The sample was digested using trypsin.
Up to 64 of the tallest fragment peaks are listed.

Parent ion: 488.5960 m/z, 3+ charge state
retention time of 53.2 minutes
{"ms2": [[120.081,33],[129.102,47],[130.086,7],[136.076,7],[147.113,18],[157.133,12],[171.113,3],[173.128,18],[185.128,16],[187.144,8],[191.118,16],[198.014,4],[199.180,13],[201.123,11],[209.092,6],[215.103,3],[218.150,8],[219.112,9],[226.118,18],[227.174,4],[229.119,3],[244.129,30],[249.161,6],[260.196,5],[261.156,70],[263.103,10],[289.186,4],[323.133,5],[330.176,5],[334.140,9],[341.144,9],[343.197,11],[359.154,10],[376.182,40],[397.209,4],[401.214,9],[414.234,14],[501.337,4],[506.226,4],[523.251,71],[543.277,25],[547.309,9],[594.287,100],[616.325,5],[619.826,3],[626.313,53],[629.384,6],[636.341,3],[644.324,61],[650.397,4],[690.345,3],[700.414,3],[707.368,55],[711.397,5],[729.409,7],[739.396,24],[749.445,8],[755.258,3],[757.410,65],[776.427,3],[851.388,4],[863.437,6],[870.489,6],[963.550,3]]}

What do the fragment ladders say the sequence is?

Precursor: m/z 488.5960; charge: 3+; neutral mass: 1462.766 Da.

y ions read from the C-terminal end; the starting point is water plus a proton (19.018):
y1 147.113: +128.095 = K
y2 261.156: +114.043 = N
y3 376.182: +115.026 = D
y4 523.251: +147.069 = F
y5 594.287: +71.036 = A
y6 707.368: +113.081 = L/I
Last y ion to whole peptide (MH+): 756.41 = a stretch that the mass alone does not identify

Reading the b ions from the N-terminus, with a proton (1.007) as the start:
b2 244.129: +243.122 = possibly D + K, or R + S
b3 343.197: +99.068 = V
b4 414.234: +71.037 = A
b5 543.277: +129.043 = E
b6 644.324: +101.047 = T
b7 757.410: +113.086 = L/I
b8 870.489: +113.079 = L/I

Putting the steps together: <243.122>VAETLLAFDNK. This is not a full sequence. Leu and Ile weigh the same, so both are written L.

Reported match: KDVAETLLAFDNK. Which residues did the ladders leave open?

243.122 Da is KD, whose residues add up to 243.122.
Its calculated mass is 1462.767 Da, and the precursor gives 1462.766.

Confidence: secure
Fragment ions:
y5 594.287
y4 523.251
y2 261.156
b7 757.410
b6 644.324
y6 707.368
b6-H2O 626.313
y1-H2O 129.102
y3 376.182
imm(F) 120.081
b2 244.129
b5 543.277
b7-H2O 739.396
b2-H2O 226.118
y1 147.113
internal LA 185.128
internal AF-CO 191.118
b4 414.234
internal LL-CO 199.180
internal LA-CO 157.133
b3 343.197
y3-NH3 359.154
internal FD 263.103
internal AF 219.112
internal AFD 334.140
y1-NH3 130.086
a7 729.409
b8 870.489
a6 616.325
y4-NH3 506.226
internal LL 227.174
b4-NH3 397.209
y6-NH3 690.345
internal VA 171.113
internal DV 215.103